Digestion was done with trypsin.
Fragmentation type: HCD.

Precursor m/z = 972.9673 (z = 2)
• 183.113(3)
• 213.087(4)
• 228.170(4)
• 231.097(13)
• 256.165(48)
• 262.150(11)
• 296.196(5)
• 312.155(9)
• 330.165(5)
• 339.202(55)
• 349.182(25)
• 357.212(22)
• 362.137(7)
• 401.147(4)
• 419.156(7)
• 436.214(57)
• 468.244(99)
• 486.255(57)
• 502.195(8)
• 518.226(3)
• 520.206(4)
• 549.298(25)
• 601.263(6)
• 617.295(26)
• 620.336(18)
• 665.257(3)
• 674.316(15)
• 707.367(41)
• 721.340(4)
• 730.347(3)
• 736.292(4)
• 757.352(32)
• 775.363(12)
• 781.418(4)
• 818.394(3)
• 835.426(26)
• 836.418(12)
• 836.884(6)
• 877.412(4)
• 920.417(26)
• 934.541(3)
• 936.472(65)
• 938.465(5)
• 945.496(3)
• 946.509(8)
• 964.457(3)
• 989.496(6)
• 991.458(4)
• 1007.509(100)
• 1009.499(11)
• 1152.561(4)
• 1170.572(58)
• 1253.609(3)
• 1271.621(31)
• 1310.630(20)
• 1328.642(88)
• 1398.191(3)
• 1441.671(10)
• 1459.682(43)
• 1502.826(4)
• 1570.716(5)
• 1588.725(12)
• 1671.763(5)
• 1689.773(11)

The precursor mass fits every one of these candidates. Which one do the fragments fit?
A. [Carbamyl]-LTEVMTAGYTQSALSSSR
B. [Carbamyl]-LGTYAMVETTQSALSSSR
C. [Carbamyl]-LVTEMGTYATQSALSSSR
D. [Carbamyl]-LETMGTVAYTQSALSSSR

Candidate C.

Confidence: near certain, 99%
Assignments: [(1007.509, "y10"), (468.244, "b4-H2O"), (1328.642, "y13"), (936.472, "y9"), (1170.572, "y11"), (486.255, "b4"), (436.214, "y4"), (339.202, "b3-H2O"), (256.165, "b2"), (1459.682, "y14"), (707.367, "y7"), (757.352, "b7-H2O"), (1271.621, "y12"), (835.426, "y8"), (617.295, "b5"), (920.417, "b8-H2O"), (349.182, "y3"), (549.298, "y5"), (357.212, "b3"), (1310.630, "y13-H2O"), (620.336, "y6"), (674.316, "b6"), (231.097, "internal TE"), (1588.725, "y15"), (775.363, "b7"), (262.150, "y2"), (1689.773, "y16"), (1441.671, "y14-H2O"), (312.155, "internal VTE-H2O"), (362.137, "internal TEM"), (419.156, "internal TEMG"), (989.496, "y10-H2O"), (836.884, "y16-NH3^2+"), (1570.716, "y15-H2O"), (1671.763, "y16-H2O"), (330.165, "internal VTE"), (213.087, "internal TE-H2O"), (721.340, "y14-H2O^2+"), (228.170, "a2"), (991.458, "b9-H2O"), (1152.561, "y11-H2O"), (818.394, "y8-NH3"), (730.347, "y14^2+"), (964.457, "p-NH3^2+"), (1253.609, "y12-H2O")]